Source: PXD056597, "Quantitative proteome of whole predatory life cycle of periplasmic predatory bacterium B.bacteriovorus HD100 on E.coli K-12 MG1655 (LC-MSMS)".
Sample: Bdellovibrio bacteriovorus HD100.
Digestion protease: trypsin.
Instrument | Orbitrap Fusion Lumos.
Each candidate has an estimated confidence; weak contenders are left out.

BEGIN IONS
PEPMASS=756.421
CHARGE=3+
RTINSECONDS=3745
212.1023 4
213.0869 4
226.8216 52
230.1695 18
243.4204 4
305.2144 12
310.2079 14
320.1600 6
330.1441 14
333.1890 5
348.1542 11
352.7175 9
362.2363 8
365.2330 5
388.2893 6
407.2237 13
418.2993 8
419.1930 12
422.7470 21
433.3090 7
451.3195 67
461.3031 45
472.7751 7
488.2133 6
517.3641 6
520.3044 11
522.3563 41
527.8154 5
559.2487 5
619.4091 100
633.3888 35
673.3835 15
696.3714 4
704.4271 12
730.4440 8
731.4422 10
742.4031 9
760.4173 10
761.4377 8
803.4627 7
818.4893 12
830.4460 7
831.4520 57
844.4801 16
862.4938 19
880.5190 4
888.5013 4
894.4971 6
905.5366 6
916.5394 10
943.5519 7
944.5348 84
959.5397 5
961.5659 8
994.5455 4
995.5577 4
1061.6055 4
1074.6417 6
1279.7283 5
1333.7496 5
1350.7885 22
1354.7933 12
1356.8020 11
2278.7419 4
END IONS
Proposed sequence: [+304.2071]-GVPDSALPSYASAQPAK[+304.2071]
ID confidence: 99%
Theoretical neutral mass: 2266.2454 Da; Matched intensity: 57%; Bonds covered: 10 of 16; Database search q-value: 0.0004; From protein: DUF192 domain-containing protein (Bd0062, Q6MRL5); Position in protein: 101-117; Protein's organism: Bdellovibrio bacteriovorus; Measured neutral mass: 2266.241 Da; Order taken from the database: P3-D4, P8-A11, S12-Q14
Peaks accounted for: y1 (451.3195) | y2 (522.3563) | y3 (619.4091) | y3(2+) (310.2079) | y6 (905.5366) | b1 (362.2363) | b2 (461.3031) | b4 (673.3835) | b5 (760.4173) | b6 (831.4520) | b7 (944.5348) | y4-NH3 (730.4440) | y6-NH3 (888.5013) | y7-NH3 (959.5397) | b5-H2O (742.4031) | a2 (433.3090) | a6 (803.4627) | a7 (916.5394) | int. PD (213.0869) | int. PSY-H2O (330.1441) | int. PSY (348.1542) | int. PSYA (419.1930) | tag ion (305.2144)